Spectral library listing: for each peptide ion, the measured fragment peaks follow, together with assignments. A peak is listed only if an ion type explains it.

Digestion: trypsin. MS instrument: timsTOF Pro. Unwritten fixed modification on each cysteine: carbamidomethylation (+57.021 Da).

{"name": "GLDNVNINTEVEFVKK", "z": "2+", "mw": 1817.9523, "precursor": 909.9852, "peaks": [[374.27, 1, "y3"], [400.18, 1, "b4"], [471.25, 3, "a5"], [482.22, 2, "b5-17"], [499.25, 7, "b5"], [521.34, 3, "y4"], [596.26, 2, "b6-17"], [613.29, 2, "b6"], [650.39, 2, "y5"], [709.35, 3, "b7-17"], [726.38, 4, "b7"], [767.41, 3, "y13^2"], [824.92, 1, "y14^2"], [840.42, 1, "b8"], [878.50, 2, "y7"], [900.97, 7, "precursor-18^2"], [979.55, 5, "y8"], [1093.59, 9, "y9"], [1206.67, 3, "y10"], [1320.71, 2, "y11"], [1419.79, 3, "y12"], [1648.85, 5, "y14"], [1818.96, 100, "precursor"]]}
P(correct): 0.99

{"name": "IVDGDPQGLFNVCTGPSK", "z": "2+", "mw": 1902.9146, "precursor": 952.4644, "peaks": [[328.18, 1, "b3"], [331.20, 2, "y3"], [387.15, 1, "internal VDGD"], [388.22, 5, "y4"], [489.26, 6, "y5"], [500.23, 18, "b5"], [649.30, 11, "y6"], [693.84, 2, "y13-18^2"], [694.34, 4, "y13-17^2"], [725.34, 7, "b7"], [748.36, 6, "y7"], [764.36, 1, "b8-18"], [782.37, 6, "b8"], [862.40, 9, "y8"], [877.43, 1, "b9-18"], [895.45, 9, "b9"], [1009.47, 14, "y9"], [1042.52, 3, "b10"], [1122.56, 4, "y10"], [1179.58, 10, "y11"], [1255.62, 3, "b12"], [1307.64, 2, "y12"], [1404.69, 77, "y13"], [1519.72, 4, "y14"], [1576.74, 5, "y15"], [1673.76, 2, "y16-18"], [1691.76, 8, "y16"], [1772.81, 2, "y17-18"], [1790.84, 3, "y17"], [1903.92, 100, "precursor"]]}
P(correct): 0.99

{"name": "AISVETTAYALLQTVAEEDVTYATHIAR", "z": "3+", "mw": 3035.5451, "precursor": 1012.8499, "peaks": [[353.22, 13, "b4-18"], [496.30, 13, "y4"], [583.31, 11, "b6-18"], [668.38, 19, "y6"], [755.39, 25, "b8-18"], [773.40, 25, "b8"], [831.44, 15, "y7"], [918.46, 11, "b9-18"], [932.49, 21, "y8"], [1031.55, 12, "y9"], [1120.57, 11, "b11"], [1404.68, 17, "y12"], [1426.71, 36, "y26^2"], [1475.71, 21, "y13"], [1803.88, 37, "y16"], [1916.97, 38, "y17"], [2013.00, 13, "y18-17"], [2101.09, 55, "y19"], [2264.15, 100, "y20"], [2335.18, 82, "y21"], [2436.23, 57, "y22"], [2537.28, 68, "y23"], [2666.32, 70, "y24"], [2765.40, 28, "y25"], [2852.42, 54, "y26"]]}
P(correct): 0.99